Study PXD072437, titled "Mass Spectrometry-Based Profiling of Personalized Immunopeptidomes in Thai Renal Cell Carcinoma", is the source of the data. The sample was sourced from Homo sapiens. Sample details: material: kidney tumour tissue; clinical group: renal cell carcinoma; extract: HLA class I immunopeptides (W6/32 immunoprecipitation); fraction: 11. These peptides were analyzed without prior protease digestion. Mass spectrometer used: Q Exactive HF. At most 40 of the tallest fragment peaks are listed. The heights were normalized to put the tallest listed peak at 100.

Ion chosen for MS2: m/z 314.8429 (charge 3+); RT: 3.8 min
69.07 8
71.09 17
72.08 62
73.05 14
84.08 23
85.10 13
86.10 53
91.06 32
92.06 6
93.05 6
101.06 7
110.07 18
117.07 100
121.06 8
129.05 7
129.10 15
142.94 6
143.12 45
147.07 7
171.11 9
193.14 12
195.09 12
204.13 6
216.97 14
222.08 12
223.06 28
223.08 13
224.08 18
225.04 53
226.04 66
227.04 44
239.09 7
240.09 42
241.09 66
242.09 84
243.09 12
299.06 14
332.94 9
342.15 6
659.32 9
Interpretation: AVIGHFNGK [60%] or AVIHFGNGK [25%] or something else [15%]
More than one sequence is compatible with the scan.
Ion assignments, assuming the first: 72.08 [V immonium], 84.08 [K-17 immonium], 86.10 [L/I immonium], 110.07 [H immonium], 129.10 [y1-18], 143.12 [a2], 171.11 [b2], 204.13 [y2], 342.15 [int(GHF)], 659.32 [y6]